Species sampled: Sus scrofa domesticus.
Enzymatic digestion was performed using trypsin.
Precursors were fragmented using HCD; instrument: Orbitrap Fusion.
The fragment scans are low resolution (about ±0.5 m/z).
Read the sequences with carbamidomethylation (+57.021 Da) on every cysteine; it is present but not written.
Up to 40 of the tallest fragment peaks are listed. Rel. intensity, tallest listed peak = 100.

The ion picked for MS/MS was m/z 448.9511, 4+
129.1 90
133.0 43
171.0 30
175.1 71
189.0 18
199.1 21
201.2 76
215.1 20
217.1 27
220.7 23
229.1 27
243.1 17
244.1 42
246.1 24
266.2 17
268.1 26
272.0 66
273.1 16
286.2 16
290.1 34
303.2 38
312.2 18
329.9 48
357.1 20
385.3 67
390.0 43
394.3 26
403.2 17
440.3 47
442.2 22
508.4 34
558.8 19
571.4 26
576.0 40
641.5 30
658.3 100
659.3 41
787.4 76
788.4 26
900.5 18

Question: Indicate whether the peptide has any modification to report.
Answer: No modification to report.

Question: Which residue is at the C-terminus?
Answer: Arginine (R)

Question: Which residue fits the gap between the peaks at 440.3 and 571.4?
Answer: The spacing comes out at 131.1. That corresponds to methionine (M), residue mass 131.0.

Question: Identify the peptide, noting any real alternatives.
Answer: ECIGGCTDLESMHKR
P(correct): 0.99

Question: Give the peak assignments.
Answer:
175.1,y1
220.7,y3 2+
272.0,b2-H2O
286.2,y2-NH3 or y4 2+
290.1,b2
303.2,y2
329.9,y5 2+
390.0,b7 2+
394.3,y6 2+
403.2,b3
440.3,y3
508.4,y8 2+
558.8,y9 2+
571.4,y4
658.3,y5
659.3,y5 13C
787.4,y6
788.4,y6 13C
900.5,y7

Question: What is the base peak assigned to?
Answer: m/z 658.3 is assigned as y5, that is, the last 5 residues (SMHKR), charge 1+.

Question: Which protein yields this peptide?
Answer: Glutaredoxin-1 (GLRX, P12309), residues 78 to 92; the same sequence is also encoded elsewhere (other genes: 1).